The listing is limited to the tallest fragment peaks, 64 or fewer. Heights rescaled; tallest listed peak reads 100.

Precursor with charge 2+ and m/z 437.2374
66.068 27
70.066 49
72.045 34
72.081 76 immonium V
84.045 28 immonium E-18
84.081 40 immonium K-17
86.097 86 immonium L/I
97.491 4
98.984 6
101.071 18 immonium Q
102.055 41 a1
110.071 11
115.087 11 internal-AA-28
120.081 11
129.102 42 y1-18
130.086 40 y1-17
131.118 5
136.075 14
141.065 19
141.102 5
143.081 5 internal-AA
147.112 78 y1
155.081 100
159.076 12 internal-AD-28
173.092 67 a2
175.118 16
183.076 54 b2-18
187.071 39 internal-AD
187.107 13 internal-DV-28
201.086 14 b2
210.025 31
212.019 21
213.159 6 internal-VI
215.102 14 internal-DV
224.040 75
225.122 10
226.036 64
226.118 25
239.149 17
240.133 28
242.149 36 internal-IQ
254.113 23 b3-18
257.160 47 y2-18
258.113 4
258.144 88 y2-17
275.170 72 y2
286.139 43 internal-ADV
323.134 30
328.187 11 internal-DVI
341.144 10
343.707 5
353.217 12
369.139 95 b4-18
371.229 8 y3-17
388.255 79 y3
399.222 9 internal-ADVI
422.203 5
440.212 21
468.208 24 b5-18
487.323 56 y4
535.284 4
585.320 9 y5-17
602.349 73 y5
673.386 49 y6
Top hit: EAADVIQK
P(correct): 99%
Modifications: none | Elemental formula: C37H64N10O14 | Theoretical neutral mass: 872.4603 Da | Precursor error: -0.1 ppm | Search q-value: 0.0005 | Organism: Mus musculus | Stretches of unproven order: E1-A2

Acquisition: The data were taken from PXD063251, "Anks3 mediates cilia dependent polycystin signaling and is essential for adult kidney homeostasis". Species sampled: Mus musculus. Experimental condition: strain: Pkd1 flox/flox; Pax8rtTA; TetOCre; material: primary kidney cell culture; extract: anti-Anks3 immunoprecipitate, 75 kDa gel band. Proteins were subjected to digestion with trypsin. Measured on Q Exactive Plus.